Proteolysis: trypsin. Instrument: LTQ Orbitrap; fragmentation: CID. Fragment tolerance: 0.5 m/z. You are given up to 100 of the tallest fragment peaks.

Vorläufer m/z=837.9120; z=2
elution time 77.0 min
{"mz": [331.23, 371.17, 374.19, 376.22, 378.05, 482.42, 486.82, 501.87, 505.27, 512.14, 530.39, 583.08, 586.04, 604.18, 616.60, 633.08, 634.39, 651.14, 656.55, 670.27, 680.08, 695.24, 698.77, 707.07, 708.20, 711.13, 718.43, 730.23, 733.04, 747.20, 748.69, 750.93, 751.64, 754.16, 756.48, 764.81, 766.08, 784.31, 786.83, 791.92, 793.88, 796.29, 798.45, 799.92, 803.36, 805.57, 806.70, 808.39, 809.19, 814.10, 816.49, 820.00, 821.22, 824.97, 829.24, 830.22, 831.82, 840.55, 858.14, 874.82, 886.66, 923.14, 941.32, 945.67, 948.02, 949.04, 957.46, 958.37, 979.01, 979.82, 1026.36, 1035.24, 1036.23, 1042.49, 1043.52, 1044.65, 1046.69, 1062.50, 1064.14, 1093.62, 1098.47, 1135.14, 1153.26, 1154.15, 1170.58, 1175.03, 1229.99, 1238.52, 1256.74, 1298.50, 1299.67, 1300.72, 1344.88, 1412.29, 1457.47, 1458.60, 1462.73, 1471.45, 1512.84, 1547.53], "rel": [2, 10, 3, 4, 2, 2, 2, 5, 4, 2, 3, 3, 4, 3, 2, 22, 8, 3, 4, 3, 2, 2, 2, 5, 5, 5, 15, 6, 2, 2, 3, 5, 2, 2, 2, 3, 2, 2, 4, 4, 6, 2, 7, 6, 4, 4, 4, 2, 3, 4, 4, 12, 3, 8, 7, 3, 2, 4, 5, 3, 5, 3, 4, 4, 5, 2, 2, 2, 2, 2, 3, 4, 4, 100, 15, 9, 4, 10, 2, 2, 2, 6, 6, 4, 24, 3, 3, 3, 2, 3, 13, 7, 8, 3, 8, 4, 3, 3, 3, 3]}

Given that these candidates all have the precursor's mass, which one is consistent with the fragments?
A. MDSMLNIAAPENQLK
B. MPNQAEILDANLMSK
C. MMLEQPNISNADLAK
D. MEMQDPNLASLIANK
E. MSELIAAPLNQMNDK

Answer: C, MMLEQPNISNADLAK.

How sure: 0.99
Peaks accounted for: 1042.49 [y10] | 1170.58 [y11] | 633.08 [b5] | 1043.52 [y10 iso1] | 718.43 [y7] | 1299.67 [y12] | 1457.47 [b13] | 1300.72 [y12 iso1] | 730.23 [b6] | 505.27 [b4] | 1458.60 [b13 iso1] | 376.22 [b3] | 1026.36 [b9-H2O] | 331.23 [y3] | 957.46 [b8]